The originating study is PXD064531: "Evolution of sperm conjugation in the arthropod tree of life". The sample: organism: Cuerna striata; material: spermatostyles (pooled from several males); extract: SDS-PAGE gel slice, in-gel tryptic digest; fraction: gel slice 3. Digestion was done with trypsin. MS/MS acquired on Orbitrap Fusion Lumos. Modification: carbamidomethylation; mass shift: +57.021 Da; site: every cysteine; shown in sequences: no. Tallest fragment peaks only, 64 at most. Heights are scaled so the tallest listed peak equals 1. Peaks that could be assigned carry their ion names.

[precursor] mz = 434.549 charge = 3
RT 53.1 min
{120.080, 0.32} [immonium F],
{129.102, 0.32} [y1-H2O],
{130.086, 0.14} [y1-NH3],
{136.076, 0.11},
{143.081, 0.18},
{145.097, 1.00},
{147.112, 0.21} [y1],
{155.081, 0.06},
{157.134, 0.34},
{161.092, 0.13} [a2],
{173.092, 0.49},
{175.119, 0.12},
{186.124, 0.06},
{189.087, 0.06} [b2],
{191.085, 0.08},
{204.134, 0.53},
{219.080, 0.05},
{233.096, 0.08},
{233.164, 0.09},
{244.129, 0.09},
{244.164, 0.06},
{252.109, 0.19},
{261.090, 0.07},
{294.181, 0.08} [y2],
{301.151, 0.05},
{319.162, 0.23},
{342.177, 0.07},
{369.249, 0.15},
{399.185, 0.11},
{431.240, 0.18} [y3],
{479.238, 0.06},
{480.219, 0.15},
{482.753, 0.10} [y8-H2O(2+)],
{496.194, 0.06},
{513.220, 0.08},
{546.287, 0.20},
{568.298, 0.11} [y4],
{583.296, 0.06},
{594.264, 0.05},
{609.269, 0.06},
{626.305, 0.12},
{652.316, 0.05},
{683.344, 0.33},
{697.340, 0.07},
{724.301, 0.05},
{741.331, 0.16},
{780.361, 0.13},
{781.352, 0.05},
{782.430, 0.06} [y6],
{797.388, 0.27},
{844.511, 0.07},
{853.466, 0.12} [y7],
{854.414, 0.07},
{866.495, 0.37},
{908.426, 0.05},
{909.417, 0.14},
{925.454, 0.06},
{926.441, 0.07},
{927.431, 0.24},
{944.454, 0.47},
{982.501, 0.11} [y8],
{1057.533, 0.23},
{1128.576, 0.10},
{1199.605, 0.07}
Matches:
* TSMEATIHHFK	very high, 99%
Molecular formula: C57H88N16O17S | Monoisotopic mass: 1300.6234 Da | Matched intensity: 19% | Backbone bonds with an ion: 8 of 10 | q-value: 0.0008 | Observed mass: 1300.625 Da | Stretches of unproven order: T1-S2, T6-I7